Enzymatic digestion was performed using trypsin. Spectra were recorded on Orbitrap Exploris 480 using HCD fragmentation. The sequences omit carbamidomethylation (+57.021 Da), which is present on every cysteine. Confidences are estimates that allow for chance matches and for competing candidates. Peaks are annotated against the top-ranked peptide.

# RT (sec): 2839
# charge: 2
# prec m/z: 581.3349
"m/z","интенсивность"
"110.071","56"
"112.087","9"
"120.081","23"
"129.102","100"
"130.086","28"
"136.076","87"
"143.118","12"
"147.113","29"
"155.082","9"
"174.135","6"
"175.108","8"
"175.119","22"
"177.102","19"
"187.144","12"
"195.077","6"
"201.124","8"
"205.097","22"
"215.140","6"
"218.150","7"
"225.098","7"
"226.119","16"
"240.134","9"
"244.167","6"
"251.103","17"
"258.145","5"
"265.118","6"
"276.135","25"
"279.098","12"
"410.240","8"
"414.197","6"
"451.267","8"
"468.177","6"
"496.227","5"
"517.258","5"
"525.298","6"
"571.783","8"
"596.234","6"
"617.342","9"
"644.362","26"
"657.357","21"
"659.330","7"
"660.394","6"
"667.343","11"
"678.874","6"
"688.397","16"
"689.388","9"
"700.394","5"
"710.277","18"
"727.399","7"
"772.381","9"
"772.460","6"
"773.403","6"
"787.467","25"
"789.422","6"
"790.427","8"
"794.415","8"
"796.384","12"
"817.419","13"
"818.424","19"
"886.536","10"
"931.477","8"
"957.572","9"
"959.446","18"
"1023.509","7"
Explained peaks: F immonium = 120.081, y1-H2O = 129.102, y1-NH3 = 130.086, y1 = 147.113, a2 = 177.102, b2 = 205.097, b3 = 276.135, int(VANE) = 414.197, y6 = 688.397, y7 = 787.467, y8 = 886.536, y9 = 957.572
ID: GFAVVANEVKK
Probability correct: 99%
Mods: none; Calculated mass: 1160.6554 Da; Matched intensity: 33%; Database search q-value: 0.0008; Measured neutral mass: 1160.655 Da; Order taken from the database: G1-F2, A6-K10